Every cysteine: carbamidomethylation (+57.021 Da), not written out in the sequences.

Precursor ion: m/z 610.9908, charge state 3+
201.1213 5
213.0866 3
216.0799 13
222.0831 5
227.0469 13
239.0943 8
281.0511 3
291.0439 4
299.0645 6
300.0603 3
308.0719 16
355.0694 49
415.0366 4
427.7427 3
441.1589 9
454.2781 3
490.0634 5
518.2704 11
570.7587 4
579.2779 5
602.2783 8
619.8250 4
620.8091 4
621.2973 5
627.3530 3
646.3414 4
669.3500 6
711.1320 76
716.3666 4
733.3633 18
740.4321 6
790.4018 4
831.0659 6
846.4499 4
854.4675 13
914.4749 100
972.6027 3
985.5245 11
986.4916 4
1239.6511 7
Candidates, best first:
- LREDLINMLSQPM[Oxidation]VR | 99%
PTMs: oxidation on M13; Molecular formula: C77H135N23O24S2; Calculated mass: 1829.9492 Da; Bonds covered: 7 of 14; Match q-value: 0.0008; Protein's organism: Drosophila melanogaster; Measured neutral mass: 1829.951 Da; Residues the ladder does not order: L1-L5, P12-R15
Fragment ions:
427.7427 b(7)^2
454.2781 y(4)-CH4SO
518.2704 y(4)
627.3530 b(5)
646.3414 y(5)
733.3633 y(6)
740.4321 b(6)
846.4499 y(7)
854.4675 b(7)
985.5245 b(8)

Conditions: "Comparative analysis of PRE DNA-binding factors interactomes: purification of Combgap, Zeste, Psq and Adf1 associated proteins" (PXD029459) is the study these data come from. The analysed material came from Drosophila melanogaster. Sample conditions: strain: S2 cells; material: nuclear extract; extract: immunoprecipitation eluate. Digestion of the proteins employed trypsin. MS/MS acquired on Orbitrap Fusion Lumos.